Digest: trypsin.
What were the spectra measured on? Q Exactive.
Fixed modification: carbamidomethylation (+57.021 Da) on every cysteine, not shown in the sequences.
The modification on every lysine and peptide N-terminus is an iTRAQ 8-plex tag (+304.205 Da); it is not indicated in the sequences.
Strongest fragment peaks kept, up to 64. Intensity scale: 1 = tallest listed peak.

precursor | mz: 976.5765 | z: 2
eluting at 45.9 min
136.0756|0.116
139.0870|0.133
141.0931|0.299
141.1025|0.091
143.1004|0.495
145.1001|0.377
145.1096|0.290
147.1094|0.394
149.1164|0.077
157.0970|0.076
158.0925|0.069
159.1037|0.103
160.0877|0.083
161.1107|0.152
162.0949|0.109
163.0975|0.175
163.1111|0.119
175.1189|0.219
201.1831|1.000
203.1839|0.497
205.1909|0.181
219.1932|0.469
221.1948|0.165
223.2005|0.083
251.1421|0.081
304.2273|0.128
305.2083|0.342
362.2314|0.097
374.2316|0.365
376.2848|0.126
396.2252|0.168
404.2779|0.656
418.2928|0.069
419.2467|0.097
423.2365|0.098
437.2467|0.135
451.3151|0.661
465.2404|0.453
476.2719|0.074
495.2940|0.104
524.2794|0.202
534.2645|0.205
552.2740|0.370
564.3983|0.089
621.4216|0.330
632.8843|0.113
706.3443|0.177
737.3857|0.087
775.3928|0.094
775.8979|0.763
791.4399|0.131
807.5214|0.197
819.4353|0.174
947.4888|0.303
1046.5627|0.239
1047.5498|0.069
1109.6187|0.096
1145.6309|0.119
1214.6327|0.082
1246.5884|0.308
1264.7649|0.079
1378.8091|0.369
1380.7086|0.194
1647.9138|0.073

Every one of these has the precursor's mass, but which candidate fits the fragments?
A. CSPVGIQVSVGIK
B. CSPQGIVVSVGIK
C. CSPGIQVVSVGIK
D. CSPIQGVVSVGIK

C; CSPGIQVVSVGIK. Ion types: b and y; matched: 8 for A, 9 for B, 11 for C and 9 for D.

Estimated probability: 99%
Peaks accounted for:
451.3151,y1
564.3983,y2
621.4216,y3
807.5214,y5
465.2404,b1
552.2740,b2
706.3443,b4
819.4353,b5
947.4888,b6
1046.5627,b7
1145.6309,b8
534.2645,b2-H2O
1214.6327,b9-H2O
437.2467,a1
524.2794,a2
791.4399,a5
396.2252,internal PGIQ
495.2940,internal PGIQV